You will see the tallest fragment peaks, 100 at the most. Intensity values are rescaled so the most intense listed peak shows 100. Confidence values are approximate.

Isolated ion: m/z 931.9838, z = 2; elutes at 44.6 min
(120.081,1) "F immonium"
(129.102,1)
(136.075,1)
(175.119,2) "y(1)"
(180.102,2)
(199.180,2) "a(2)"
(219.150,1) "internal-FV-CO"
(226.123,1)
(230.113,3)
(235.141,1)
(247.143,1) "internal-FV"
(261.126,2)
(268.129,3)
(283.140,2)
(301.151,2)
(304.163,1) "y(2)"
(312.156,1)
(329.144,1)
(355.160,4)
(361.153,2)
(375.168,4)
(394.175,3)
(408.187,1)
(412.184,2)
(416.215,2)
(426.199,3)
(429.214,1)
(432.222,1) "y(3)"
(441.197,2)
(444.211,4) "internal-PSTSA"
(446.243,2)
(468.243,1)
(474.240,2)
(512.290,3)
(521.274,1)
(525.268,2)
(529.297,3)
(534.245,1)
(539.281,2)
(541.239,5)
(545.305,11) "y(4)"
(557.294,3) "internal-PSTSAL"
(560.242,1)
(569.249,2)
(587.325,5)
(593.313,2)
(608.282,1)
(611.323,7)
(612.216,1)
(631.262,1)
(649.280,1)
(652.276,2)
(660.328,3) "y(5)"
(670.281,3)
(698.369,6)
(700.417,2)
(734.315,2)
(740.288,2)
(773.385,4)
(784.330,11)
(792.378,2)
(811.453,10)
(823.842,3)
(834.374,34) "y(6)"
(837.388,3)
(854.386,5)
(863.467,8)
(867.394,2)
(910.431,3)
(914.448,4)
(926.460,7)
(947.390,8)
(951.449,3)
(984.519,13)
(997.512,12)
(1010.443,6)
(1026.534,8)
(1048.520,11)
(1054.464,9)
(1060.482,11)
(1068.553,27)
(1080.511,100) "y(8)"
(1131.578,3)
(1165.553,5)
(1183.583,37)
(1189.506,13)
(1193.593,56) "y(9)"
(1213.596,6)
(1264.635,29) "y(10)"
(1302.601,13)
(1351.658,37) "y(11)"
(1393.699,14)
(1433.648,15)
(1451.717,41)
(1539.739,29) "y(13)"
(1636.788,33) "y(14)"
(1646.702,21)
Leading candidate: LLPSTSALFVC(pam)DIQER
Assignment confidence: 0.90
Chemical formula: C82H135N21O26S | Precursor mass error: -4.2 ppm | Backbone bonds with an ion: 12 of 15 | Source protein: Isochorismatase-like domain-containing protein (PPAR00522_LOCUS15219, A0A7S0V9V2)

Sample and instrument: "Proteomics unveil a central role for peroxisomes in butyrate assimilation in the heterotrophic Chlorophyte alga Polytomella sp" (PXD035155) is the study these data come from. The sample is from Polytomella sp. SAG 198.80. Experimental condition: strain: SAG 198.80; material: cells; medium: HBP medium with butyrate (1 gC/L); time: exponential growth phase. The peptides result from digestion with trypsin. Tandem mass spectra were obtained on Q Exactive HF.